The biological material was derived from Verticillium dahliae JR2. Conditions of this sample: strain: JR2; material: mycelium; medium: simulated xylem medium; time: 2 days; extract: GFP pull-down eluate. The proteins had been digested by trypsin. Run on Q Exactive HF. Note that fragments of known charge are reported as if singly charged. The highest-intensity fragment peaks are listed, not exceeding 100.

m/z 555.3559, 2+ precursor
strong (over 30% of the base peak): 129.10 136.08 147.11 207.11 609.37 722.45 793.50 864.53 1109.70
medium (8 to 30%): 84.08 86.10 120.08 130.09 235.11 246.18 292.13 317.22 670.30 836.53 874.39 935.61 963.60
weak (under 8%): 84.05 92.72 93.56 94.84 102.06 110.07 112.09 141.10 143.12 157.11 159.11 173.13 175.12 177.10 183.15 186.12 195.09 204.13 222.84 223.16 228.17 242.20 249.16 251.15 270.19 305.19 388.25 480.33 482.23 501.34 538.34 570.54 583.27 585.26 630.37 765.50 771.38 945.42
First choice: RLPIEIAAVK, secure, 99%
Calculated mass: 1108.6968 Da | Mass error: +0.4 ppm | Neutral mass: 1108.697 Da | Residues whose order the peaks leave open: R1-L2, P3-I4
Fragment matches:
84.05	imm(E-H2O)
84.08	imm(K-NH3)
86.10	imm(L/I)
102.06	imm(E)
112.09	imm(R-NH3)
129.10	y1-H2O+
130.09	y1-NH3+
147.11	y1+
228.17	y2-H2O+
242.20	a2+
246.18	y2+
270.19	b2+
305.19	b5++
317.22	y3+
388.25	y4+
480.33	b4+
501.34	y5+
609.37	b5+
630.37	y6+
722.45	b6+
765.50	a7+
793.50	b7+
836.53	a8+
864.53	b8+
935.61	y9-H2O+
963.60	b9+
1109.70	parent+